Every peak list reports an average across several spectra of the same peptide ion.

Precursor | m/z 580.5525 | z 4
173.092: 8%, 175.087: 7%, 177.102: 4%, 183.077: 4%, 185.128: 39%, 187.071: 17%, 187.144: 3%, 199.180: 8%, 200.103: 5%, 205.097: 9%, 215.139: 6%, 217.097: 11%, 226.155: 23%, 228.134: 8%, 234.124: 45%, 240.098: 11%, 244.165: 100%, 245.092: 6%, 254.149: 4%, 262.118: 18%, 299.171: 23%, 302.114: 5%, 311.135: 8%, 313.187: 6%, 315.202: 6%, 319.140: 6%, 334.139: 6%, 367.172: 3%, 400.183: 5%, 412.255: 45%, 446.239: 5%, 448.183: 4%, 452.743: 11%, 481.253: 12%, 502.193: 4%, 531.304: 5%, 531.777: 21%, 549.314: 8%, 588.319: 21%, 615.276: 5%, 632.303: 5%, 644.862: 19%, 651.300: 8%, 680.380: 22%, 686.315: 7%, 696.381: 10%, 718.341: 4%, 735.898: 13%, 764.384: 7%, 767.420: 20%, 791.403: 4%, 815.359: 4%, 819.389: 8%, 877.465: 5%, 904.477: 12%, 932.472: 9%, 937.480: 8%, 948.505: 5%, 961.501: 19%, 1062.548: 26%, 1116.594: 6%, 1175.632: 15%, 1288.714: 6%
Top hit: ALNFGEAEQALLTGHAFHPAPK (prob. 0.99)
Modified residues: none | Formula: C106H159N29O30 | Explained intensity: 83% | Residues the ladder does not order: A1-L2, G5-E6, A7-Q9, P21-K22
Assignments:
244.165 y(2)
315.202 y(3)
412.255 y(4)
549.314 y(5)
696.381 y(6)
767.420 y(7)
904.477 y(8)
452.743 y(8)++
961.501 y(9)
481.253 y(9)++
1062.548 y(10)
531.777 y(10)++
1175.632 y(11)
588.319 y(11)++
1288.714 y(12)
644.862 y(12)++
680.380 y(13)++
937.480 y(18)++
185.128 b(2)
299.171 b(3)
446.239 b(4)
632.303 b(6)
226.155 y(2)-H2O
735.898 y(14)-NH3++
615.276 b(6)-NH3
686.315 b(7)-NH3
815.359 b(8)-NH3
177.102 internal-FG-CO
187.071 internal-GE
187.144 internal-LT-CO
200.103 internal-QA
205.097 internal-FG
215.139 internal-LT
228.134 internal-LN
234.124 internal-NF-CO
262.118 internal-NF
313.187 internal-QAL
319.140 internal-NFG
334.139 internal-FGE
367.172 internal-TGHA
400.183 internal-AEQA
448.183 internal-NFGE

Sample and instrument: The origin of the sample is Escherichia coli. Peptides were fragmented with HCD.